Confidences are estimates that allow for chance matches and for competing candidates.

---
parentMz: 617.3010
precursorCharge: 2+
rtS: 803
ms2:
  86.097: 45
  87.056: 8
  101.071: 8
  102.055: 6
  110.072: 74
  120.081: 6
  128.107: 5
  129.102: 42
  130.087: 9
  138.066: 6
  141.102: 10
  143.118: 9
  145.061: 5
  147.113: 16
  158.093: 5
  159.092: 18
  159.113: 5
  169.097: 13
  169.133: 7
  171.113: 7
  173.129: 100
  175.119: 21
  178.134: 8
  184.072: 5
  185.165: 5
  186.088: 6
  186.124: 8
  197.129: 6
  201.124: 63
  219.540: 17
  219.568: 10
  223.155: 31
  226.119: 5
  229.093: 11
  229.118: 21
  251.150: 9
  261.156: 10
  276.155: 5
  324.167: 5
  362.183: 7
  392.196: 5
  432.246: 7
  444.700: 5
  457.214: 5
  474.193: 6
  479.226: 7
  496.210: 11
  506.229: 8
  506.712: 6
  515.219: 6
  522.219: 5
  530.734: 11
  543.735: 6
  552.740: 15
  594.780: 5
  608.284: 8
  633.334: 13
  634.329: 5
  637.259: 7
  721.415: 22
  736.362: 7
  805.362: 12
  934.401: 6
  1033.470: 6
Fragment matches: 147.113 y1 +K; 261.156 y2 +N; 392.196 y3 +M; 805.362 y7; 934.401 y8 +E; 1033.470 y9 +V; 201.124 b2 +SI; 129.102 y1-H2O; 130.087 y1-NH3; 173.129 a2; 86.097 imm(L/I); 87.056 imm(N); 102.055 imm(E)
Suggested sequence: SIVEANNNMNK [99%]
Modified residues: none; Molecular formula: C49H84N16O19S; Calculated monoisotopic mass: 1232.5819 Da; Mass error: +4.5 ppm; Bonds covered: 6 of 10; Order not shown by the fragments: S1-I2, A5-N8

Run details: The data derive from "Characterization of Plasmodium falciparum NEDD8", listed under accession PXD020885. Sampled organism(s): Saccharomyces cerevisiae. Proteolysis: trypsin. Spectra from Q Exactive HF, fragmentation method HCD.